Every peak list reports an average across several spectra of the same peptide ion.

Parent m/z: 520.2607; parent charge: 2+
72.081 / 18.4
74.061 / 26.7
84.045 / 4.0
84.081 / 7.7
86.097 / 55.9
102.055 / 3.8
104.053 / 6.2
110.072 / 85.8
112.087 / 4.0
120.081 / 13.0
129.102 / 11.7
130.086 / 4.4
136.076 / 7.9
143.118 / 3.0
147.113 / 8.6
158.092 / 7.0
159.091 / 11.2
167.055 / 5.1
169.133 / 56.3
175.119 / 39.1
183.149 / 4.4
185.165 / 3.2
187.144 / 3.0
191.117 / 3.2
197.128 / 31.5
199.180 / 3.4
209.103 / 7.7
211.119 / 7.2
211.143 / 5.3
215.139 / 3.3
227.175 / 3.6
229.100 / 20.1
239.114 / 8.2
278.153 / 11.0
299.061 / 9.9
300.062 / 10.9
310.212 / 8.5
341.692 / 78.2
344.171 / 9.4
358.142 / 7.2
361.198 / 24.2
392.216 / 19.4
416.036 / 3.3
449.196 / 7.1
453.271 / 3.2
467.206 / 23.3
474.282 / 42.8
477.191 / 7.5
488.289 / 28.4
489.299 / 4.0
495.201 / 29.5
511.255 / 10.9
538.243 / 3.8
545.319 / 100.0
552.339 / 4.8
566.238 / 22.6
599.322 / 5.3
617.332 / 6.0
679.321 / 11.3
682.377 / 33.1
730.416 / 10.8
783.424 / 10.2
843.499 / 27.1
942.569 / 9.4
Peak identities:
* 175.119 = y1
* 361.198 = y2
* 474.282 = y3
* 545.319 = y4
* 682.377 = y5
* 341.692 = y5++
* 783.424 = y6
* 392.216 = y6++
* 358.142 = b3
* 495.201 = b4
* 566.238 = b5
* 679.321 = b6
* 158.092 = y1-NH3
* 344.171 = y2-NH3
* 477.191 = b4-H2O
* 229.100 = a2
* 467.206 = a4
* 538.243 = a5
* 511.255 = prec-H2O++
* 187.144 = internal LT-CO
* 197.128 = internal LT-H2O
* 209.103 = internal HA
* 211.119 = internal TH-CO
* 215.139 = internal LT
* 239.114 = internal TH
* 74.061 = immonium T
* 86.097 = immonium L/I
* 110.072 = immonium H
* 112.087 = immonium R-NH3
* 159.091 = immonium W
Ranking:
1. C(pyrocam)LTHALWR (99%)
Calculated monoisotopic mass: 1038.5069 Da | Protein: HTH-type transcriptional regulator IscR (iscR, P0AGK8) | Location: 104-111 | Protein's organism: Escherichia coli | Order taken from the database: C1-L2

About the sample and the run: Sample: Escherichia coli. MS/MS fragmentation: HCD.